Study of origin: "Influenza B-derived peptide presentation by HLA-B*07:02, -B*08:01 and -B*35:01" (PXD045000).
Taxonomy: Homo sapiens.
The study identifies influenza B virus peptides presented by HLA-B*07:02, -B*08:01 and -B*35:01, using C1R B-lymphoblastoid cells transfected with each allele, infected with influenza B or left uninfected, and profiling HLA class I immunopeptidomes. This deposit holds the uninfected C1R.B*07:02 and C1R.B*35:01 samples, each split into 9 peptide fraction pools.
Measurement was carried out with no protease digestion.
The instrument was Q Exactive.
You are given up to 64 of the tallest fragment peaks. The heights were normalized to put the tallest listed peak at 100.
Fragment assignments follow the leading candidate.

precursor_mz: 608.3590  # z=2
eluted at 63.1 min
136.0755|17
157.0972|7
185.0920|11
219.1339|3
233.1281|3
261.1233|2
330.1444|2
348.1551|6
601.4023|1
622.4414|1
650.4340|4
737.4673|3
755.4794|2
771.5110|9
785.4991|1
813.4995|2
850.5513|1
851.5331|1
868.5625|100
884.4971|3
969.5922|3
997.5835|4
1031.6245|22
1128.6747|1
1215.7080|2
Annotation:
  136.0755 imm Y
  157.0972 a2
  185.0920 b2
  219.1339 y2
  233.1281 internal PY-CO
  261.1233 internal PY
  330.1444 b3-H2O
  348.1551 b3
  601.4023 y5
  650.4340 internal PGLRLI
  771.5110 y7
  850.5513 y8-H2O
  851.5331 y8-NH3
  868.5625 y8
  884.4971 b8
  969.5922 a9
  997.5835 b9
  1031.6245 y9
  1128.6747 y10
  1215.7080 precursor
ID: SPYPGLRLISL
Probability: 0.99
Modifications: none | Elemental formula: C57H94N14O15 | Precursor error: +0.9 ppm | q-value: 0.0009 | From protein: Sphingomyelin phosphodiesterase (SMPD1, P17405) | Taxon: Homo sapiens | Precursor neutral mass: 1214.703 Da | Order not fixed by the main ion series: G5-L6, R7-L8, S10-L11